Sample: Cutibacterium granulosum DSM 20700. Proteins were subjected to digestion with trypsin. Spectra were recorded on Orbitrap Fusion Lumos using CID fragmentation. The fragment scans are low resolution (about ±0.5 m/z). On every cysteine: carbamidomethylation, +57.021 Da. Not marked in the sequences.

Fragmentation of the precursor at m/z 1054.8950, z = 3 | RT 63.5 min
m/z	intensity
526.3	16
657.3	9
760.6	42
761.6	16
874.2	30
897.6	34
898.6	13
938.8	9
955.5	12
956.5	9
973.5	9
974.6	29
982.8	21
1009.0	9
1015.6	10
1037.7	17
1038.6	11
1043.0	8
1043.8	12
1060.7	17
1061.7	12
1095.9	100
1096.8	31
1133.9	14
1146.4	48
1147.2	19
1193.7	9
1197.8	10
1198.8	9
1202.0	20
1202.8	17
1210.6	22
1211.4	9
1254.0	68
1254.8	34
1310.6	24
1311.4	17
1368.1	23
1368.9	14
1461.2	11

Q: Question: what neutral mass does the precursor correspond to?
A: 3161.663 Da, found by subtracting 1.00728 from the m/z and multiplying the difference by 3.

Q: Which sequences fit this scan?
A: ELWDLSQTPESSRPLLLHYHPLVIYR
Conf.: 0.99

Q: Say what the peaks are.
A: {"y(18) 2+": 1095.9, "y(21) 2+": 1254.0, "y(19) 2+": 1146.4, "y(6)": 760.6, "y(7)": 897.6, "y(22) 3+": 874.2, "y(22) 2+ or y(10)": 1310.6, "y(23) 2+": 1368.1, "y(20) 2+": 1210.6, "y(16) 2+": 982.8, "y(8)": 1060.7, "b(4)-H2O": 526.3, "y(6) isotope": 761.6, "b(19) 2+": 1133.9, "y(7) isotope": 898.6, "b(8)-H2O": 955.5, "y(8) isotope": 1061.7, "y(24) 2+": 1461.2, "y(9)": 1197.8, "b(8)": 973.5, "b(5)": 657.3, "y(9) isotope": 1198.8}

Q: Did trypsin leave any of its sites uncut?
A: No missed cleavages.

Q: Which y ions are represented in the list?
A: y6, y7, y8, y9, y16, y18, y19, y20, y21, y22, y23 and y24.

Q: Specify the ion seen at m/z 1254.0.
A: m/z 1254.0 = y(21) 2+; the last 21 residues (SQTPESSRPLLLHYHPLVIYR), charge 2+.